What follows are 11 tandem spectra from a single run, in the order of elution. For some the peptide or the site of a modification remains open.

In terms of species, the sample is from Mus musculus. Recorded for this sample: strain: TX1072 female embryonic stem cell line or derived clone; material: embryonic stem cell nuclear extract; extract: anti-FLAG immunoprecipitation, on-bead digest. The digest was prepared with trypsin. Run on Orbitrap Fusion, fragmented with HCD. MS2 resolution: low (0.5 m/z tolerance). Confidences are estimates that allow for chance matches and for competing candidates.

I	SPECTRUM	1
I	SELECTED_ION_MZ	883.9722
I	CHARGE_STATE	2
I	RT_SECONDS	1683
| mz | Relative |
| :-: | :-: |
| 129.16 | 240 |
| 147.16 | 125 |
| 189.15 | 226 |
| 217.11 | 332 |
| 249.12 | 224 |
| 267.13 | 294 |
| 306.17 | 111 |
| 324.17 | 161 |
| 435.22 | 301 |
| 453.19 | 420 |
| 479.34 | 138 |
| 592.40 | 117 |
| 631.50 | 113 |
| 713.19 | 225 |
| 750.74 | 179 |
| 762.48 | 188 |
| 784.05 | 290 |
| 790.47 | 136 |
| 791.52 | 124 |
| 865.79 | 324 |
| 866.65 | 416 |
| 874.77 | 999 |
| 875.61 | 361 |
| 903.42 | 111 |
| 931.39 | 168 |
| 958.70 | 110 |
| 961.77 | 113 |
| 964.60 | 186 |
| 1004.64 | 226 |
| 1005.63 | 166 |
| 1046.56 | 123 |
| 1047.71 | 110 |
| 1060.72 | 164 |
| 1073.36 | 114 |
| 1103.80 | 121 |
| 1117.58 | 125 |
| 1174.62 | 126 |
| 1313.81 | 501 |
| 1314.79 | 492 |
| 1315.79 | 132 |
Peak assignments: y1 = 147.16, y7 = 790.47, y9 = 1004.64, y10 = 1103.80, y12 = 1313.81, y14^2 = 750.74, b2 = 267.13, b3 = 324.17, b4 = 453.19, b7 = 762.48, y1-18 = 129.16, y13-18^2 = 713.19, b2-18 = 249.12, b3-18 = 306.17, b4-18 = 435.22, precursor-18^2 = 874.77, y9 M+1 = 1005.63, y12 M+1 = 1314.79
Ranking: {"EHGEPLVITKIEEGSK with an M+1 precursor": 0.99}
Modifications: none | Observed mass: 1765.930 Da (M+1 peak)

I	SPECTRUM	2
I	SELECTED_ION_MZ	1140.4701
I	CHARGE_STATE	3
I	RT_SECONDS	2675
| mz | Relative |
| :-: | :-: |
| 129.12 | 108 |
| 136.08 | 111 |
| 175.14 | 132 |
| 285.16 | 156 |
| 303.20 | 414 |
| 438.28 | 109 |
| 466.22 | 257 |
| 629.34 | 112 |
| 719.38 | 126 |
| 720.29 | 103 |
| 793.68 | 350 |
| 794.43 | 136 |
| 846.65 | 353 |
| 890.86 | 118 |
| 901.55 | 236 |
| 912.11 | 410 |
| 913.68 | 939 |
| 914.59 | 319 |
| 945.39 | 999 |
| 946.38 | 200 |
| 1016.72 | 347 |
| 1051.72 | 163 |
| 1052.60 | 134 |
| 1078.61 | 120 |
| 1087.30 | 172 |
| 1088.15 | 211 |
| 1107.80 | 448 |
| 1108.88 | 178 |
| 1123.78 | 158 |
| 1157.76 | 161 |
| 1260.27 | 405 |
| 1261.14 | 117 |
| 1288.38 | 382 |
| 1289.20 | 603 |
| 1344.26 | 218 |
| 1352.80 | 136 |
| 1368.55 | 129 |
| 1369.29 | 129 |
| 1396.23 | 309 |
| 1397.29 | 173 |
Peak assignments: y6 = 719.38, y9 = 1078.61, y19^2 = 1051.72, y20^2 = 1087.30, y24^2 = 1288.38, b2 = 175.14, b4 = 466.22, b5 = 629.34, y1-18 = 129.12, a4 = 438.28, b3-18 or y2-18 = 285.16, y2 or b3 = 303.20, b8 or b18-18^2 = 901.55, immonium Y = 136.08
Ranking: {"SSQYYSQGPTFAAGSSPCDDYQDEDTEADRK with an M+1 precursor": 0.35, "SSQYYSQGPTFAAGSSPCDDYQ[Deamidated]DEDTEADRK": 0.35}
Either deamidation, or the instrument picked a heavier isotope.
Observed mass: 3418.388 Da (M+1 peak)

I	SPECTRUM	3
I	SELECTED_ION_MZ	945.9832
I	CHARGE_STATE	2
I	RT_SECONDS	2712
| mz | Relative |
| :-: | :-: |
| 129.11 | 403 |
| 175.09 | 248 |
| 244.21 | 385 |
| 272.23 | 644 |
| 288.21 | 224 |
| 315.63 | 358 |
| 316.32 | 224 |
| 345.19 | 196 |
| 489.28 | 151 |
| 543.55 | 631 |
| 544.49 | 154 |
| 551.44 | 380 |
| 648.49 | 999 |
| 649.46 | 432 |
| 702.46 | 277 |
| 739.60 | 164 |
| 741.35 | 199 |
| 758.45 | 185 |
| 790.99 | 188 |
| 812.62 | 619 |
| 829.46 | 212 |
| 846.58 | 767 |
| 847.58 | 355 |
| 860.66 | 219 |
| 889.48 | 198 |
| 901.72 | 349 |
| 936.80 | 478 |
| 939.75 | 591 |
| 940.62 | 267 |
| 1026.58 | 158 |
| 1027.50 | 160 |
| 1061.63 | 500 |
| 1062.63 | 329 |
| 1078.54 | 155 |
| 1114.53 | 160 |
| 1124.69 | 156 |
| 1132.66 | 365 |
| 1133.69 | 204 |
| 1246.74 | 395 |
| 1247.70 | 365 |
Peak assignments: y2 = 244.21, y5 = 551.44, y6 = 648.49, y8 = 846.58, y10 = 1061.63, y11 = 1132.66, y12 = 1246.74, b3 = 345.19, b7 = 758.45, b8 = 829.46, y1-18 = 129.11, b7-17 = 741.35, b10-18 = 1026.58, b10-17 = 1027.50, precursor-18^2 = 936.80, y6 M+1 = 649.46, y8 M+1 = 847.58, y10 M+1 = 1062.63, y11 M+1 = 1133.69, y12 M+1 = 1247.70
Ranking: {"TDQEGLNASQPTPPPLPK with an M+1 precursor": 0.90}
Modifications: none | Observed mass: 1889.952 Da (M+1 peak)

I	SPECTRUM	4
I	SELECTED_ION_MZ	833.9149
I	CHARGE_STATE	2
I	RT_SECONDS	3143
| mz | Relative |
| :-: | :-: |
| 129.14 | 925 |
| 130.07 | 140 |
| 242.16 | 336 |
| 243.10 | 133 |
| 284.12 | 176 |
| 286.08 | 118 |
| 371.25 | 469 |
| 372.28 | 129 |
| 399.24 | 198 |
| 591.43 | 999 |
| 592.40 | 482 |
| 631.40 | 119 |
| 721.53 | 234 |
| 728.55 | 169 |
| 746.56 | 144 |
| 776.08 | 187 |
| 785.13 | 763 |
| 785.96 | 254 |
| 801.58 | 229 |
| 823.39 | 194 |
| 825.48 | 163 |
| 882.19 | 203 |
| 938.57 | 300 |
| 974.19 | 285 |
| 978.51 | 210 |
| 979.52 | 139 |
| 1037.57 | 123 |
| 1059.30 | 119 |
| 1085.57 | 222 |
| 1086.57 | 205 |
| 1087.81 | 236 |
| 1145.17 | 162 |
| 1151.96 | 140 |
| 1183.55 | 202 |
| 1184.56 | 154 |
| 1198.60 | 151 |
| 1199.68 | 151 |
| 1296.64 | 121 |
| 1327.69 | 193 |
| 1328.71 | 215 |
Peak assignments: y2 = 284.12, y5 = 591.43, y9 = 1183.55, y10 = 1296.64, b2 = 242.16, b3 = 371.25, b5 = 631.40, b6 = 746.56, y1-18 = 129.14, y7-98 = 823.39, y8-98 = 938.57, y9-98 = 1085.57, y10-98 = 1198.60, y11-98 = 1327.69, b8-98 = 978.51, y12-98^2 or b6-18 = 728.55, precursor-98^2 = 785.13, b3 M+1 = 372.28, y5 M+1 = 592.40, b8-98 M+1 = 979.52, y9 M+1 = 1184.56
Ranking: {"LKELFDYS[Phospho]PPLHK": 0.99}
Modifications: phosphorylation on S8 | Observed mass: 1665.815 Da

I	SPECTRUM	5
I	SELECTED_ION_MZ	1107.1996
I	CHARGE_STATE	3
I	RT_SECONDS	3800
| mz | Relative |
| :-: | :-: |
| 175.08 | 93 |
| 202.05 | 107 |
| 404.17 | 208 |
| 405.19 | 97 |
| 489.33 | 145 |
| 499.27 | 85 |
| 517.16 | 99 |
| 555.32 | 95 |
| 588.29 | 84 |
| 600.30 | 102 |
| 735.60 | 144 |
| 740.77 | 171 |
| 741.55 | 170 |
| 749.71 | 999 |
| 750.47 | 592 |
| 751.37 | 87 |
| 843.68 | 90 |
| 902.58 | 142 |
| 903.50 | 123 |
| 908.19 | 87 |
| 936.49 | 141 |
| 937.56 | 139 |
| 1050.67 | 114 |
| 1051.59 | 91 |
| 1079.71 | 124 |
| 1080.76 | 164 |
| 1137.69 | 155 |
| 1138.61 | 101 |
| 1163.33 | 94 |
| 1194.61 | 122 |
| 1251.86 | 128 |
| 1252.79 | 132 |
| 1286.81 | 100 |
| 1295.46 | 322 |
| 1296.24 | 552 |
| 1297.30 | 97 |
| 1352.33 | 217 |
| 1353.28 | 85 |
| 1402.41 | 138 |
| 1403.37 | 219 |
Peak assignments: y1 = 175.08, y9 = 936.49, y10 = 1050.67, y20^2 = 1079.71, b2 = 202.05, b4 = 404.17, b5 = 517.16, b5-18 = 499.27, b6-18 = 600.30, b27-18^2 = 1403.37, a5 = 489.33, y10 M+1 = 1051.59
Ranking: {"SNSDITISDIDTEDVLDQHAVNPNTGAALHR with an M+1 precursor": 0.45, "SNSDITISDIDTEDVLDQ[Deamidated]HAVNPNTGAALHR": 0.15, "SNSDITISDIDTEDVLDQHAVN[Deamidated]PNTGAALHR": 0.10, "SNSDITISDIDTEDVLDQHAVNPN[Deamidated]TGAALHR": 0.10}
Observed mass: 3318.577 Da (M+1 peak)

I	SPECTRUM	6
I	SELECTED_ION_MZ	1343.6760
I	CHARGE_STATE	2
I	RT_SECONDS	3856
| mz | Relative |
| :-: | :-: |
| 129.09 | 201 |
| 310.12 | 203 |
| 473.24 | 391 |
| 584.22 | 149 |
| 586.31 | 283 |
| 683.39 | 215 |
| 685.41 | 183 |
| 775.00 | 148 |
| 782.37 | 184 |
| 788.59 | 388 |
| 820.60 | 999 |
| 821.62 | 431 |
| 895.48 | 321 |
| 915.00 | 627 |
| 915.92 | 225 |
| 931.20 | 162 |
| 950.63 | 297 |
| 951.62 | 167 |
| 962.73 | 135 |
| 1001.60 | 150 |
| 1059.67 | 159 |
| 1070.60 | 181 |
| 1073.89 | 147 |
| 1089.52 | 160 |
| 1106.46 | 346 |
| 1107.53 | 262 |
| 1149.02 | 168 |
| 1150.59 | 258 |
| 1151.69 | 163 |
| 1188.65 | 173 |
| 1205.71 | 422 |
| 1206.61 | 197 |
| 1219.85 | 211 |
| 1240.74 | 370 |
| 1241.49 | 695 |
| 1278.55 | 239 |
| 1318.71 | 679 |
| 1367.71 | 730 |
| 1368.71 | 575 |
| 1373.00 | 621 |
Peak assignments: y2 = 310.12, y3 = 473.24, y4 = 586.31, y5 = 685.41, y11 = 1367.71, b9 = 1106.46, b10 = 1205.71, b11 = 1318.71, y1-18 = 129.09, b9-17 = 1089.52, b20^2 or b10-17 = 1188.65, b9 M+1 = 1107.53, b10 M+1 = 1206.61, y11 M+1 = 1368.71
Ranking: {"NSEEQYNKIVIPNEENVVIYYK with an M+1 precursor": 0.85}
Modifications: none | Observed mass: 2685.337 Da (M+1 peak)

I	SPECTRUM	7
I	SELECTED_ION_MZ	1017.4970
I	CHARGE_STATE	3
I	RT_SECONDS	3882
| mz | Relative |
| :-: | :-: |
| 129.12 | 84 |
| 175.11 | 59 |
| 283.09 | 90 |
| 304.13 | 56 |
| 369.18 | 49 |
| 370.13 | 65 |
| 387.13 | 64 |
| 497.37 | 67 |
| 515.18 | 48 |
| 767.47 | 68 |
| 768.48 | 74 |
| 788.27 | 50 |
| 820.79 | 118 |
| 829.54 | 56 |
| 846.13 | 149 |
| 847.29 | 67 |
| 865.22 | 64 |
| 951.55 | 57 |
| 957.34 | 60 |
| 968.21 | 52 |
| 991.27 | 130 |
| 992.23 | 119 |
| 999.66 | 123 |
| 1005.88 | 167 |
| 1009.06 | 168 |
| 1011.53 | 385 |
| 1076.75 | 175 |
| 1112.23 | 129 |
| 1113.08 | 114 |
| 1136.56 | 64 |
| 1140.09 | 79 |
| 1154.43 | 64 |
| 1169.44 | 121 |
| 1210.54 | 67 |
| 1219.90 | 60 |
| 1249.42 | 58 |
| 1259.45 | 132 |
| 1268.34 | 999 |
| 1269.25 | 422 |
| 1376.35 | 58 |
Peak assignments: y1 = 175.11, y2 = 304.13, y18^2 = 1076.75, y19^2 = 1112.23, y20^2 = 1169.44, y21^2 = 1219.90, y22^2 = 1268.34, b4 = 387.13, b5 = 515.18, b15^2 = 767.47, y6-17 = 829.54, y21-18^2 = 1210.54, b3-17 = 283.09, b4-18 = 369.18, b4-17 = 370.13, y22^3 or y6 = 846.13, b12-18 or y22-18^2 = 1259.45, precursor-18^3 = 1011.53
Ranking: {"QGNSQPTNASEYNAAALMELLREKEER with an M+1 precursor": 0.85}
Modifications: none | Observed mass: 3049.469 Da (M+1 peak)

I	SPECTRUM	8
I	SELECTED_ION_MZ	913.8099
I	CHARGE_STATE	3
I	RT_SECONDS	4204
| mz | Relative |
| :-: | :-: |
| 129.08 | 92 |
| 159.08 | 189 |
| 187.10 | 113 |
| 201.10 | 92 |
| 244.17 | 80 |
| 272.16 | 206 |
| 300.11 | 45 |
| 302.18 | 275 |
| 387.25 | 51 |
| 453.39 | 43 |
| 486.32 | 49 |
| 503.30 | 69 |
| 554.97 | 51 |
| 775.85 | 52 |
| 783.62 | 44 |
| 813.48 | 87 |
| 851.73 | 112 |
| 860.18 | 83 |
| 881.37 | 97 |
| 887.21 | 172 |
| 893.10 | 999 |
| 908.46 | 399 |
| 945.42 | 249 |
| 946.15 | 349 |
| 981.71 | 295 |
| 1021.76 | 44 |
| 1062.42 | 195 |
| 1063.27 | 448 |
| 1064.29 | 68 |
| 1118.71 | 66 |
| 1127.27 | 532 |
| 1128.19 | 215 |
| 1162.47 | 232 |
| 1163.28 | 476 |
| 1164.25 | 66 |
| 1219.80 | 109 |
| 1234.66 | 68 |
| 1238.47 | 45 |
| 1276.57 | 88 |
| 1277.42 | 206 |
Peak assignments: y2 = 272.16, y3^2 = 201.10, y10^2 = 554.97, y18^2 = 945.42, y20^2 = 1062.42, y22^2 = 1162.47, y24^2 = 1276.57, b2 = 187.10, b3 = 302.18, b9 = 946.15, b21^2 = 1063.27, a2 = 159.08, a4 = 387.25
Ranking: {"SVDLAEYAPNLRGSGVHGGLMVLEPR with an M+2 precursor": 0.60, "SVDLAEYAPN[Deamidated]LRGSGVHGGLMVLEPR with an M+1 precursor": 0.30}
Either deamidation, or the instrument picked a heavier isotope.
Observed mass: 2738.408 Da (M+2 peak)

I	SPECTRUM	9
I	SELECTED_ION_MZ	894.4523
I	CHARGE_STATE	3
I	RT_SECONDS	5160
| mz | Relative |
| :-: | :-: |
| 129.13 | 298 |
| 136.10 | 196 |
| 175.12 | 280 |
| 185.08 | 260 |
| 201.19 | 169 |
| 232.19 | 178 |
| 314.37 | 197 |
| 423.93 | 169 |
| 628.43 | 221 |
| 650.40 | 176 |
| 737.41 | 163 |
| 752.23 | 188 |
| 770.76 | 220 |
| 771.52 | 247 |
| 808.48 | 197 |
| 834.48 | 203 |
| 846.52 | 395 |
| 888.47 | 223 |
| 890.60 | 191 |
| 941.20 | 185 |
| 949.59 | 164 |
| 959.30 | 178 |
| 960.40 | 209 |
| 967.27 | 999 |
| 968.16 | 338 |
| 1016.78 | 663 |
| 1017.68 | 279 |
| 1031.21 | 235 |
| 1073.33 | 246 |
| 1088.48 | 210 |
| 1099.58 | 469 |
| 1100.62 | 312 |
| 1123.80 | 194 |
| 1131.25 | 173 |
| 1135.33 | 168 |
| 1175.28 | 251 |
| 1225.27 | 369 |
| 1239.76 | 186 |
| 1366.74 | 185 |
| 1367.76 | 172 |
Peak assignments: y1 = 175.12, y5 = 650.40, y7 = 846.52, y7^2 = 423.93, y10 = 1099.58, y13 = 1366.74, y18^2 = 967.27, y19^2 = 1016.78, y20^2 = 1073.33, y21^2 = 1123.80, y22^2 = 1175.28, y23^2 = 1239.76, b2-18 = 185.08, y10 M+1 = 1100.62, y13 M+1 = 1367.76
Ranking: {"TTECTIVPANHFGPIPGVPVGTMWR with an M+1 precursor": 0.90}
Modifications: none | Observed mass: 2680.335 Da (M+1 peak)

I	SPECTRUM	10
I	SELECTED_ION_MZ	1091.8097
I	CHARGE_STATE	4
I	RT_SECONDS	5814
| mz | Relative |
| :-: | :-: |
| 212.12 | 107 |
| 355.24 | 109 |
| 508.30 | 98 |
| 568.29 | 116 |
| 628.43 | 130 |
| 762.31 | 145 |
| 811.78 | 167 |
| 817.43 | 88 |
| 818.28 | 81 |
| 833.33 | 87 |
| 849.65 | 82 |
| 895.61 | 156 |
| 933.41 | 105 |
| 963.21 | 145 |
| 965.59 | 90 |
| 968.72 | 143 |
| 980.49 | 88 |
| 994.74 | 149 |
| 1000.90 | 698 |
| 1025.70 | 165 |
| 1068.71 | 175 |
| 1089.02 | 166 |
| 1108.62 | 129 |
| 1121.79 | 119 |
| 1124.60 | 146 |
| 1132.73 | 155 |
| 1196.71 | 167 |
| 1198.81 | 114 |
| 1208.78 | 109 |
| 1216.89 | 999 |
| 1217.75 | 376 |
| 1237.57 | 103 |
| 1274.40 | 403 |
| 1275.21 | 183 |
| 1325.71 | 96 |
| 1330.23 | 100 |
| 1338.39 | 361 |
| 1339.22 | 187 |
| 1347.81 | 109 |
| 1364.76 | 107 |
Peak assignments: y15^2 = 968.72, y17^2 = 1068.71, y18^2 = 1132.73, y20^2 = 1216.89, y20^3 = 811.78, y21^2 = 1274.40, y22^2 = 1338.39, y25^3 = 1000.90, b3 = 355.24, b8 = 895.61, b10 = 1121.79, b12 = 1364.76, b5-17 = 508.30, b12-17 = 1347.81
Ranking: {"QILLGIQELLNEPNIQDPAQAEAYTIYCQNRVEYEKR with an M+1 precursor": 0.75, "QILLGIQELLNEPNIQDPAQAEAYTIYCQN[Deamidated]RVEYEKR": 0.10}
Either deamidation, or the instrument picked a heavier isotope.
Observed mass: 4363.210 Da (M+1 peak)

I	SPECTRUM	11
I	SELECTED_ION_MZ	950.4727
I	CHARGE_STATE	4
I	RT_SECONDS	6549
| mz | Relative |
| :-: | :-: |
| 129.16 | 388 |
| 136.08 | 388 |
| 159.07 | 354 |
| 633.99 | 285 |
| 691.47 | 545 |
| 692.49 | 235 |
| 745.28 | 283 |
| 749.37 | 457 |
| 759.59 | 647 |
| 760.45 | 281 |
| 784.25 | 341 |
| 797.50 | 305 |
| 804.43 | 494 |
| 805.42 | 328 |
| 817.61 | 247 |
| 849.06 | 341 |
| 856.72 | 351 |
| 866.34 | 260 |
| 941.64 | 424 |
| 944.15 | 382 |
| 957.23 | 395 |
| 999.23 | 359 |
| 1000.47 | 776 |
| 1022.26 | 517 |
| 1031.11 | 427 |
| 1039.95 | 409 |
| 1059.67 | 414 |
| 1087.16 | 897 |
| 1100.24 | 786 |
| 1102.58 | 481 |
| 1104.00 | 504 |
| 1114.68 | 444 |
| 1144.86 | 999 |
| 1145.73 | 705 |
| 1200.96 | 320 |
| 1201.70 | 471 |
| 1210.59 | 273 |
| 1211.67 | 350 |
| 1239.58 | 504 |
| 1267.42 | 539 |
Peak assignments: y14^2 = 849.06, y16^2 = 957.23, y18^2 = 1087.16, y19^2 = 1144.86, y20^2 = 1200.96, b7 = 691.47, b8 = 804.43, b12^2 = 633.99, b28^3 = 1031.11, immonium Y = 136.08, b7 M+1 = 692.49, b8 M+1 = 805.42
Ranking: {"HQAVLAALFGEEMIDEMSEEAPRPLPLDYEQIR with an M+1 precursor": 0.90}
Modifications: none | Observed mass: 3797.862 Da (M+1 peak)